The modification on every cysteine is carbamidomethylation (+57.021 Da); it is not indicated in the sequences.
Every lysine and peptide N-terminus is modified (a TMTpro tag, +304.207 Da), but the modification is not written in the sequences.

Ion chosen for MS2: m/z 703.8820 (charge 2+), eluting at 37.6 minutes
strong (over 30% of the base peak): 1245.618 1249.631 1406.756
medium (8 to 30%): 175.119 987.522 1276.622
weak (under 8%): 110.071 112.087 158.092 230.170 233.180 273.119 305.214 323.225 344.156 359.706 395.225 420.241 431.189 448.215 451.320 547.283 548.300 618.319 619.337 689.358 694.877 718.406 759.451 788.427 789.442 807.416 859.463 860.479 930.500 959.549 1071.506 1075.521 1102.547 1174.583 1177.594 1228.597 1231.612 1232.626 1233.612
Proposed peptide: DGAAVAAVSADR
Certainty: almost certain
Theoretical neutral mass: 1405.7486 Da | Mass error: +0.6 ppm | Share of listed intensity explained: 51% | Bond coverage: 9 of 11 | From protein: Gap junction gamma-2 protein (Gjc2, Q80XF7) | Taxon: Rattus norvegicus
What each peak is:
175.119  y1 +R
448.215  y4 +SAD
547.283  y5 +V
618.319  y6 +A
689.358  y7 +A
788.427  y8 +V
859.463  y9 +A
930.500  y10 +A
987.522  y11 +G
420.241  b1 +D
548.300  b3 +GA
619.337  b4 +A
718.406  b5 +V
789.442  b6 +A
860.479  b7 +A
959.549  b8 +V
158.092  y1-NH3
273.119  y2-NH3
344.156  y3-NH3
431.189  y4-NH3
694.877  precursor-H2O^2+
1406.756  precursor
112.087  immonium R-NH3
305.214  intact tag

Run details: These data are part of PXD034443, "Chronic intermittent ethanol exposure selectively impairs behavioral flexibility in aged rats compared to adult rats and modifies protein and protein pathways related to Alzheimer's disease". Organism(s): Rattus norvegicus. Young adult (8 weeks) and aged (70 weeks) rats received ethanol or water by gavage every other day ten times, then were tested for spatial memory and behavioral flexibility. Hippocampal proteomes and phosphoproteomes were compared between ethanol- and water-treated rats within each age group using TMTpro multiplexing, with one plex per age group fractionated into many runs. Experimental condition: material: hippocampus; time: aged (70 weeks old at start); tmt mix: ethanol gavage and water gavage rats; fraction: 13. Digestion of the proteins employed trypsin. Acquisition was done on Q Exactive HF.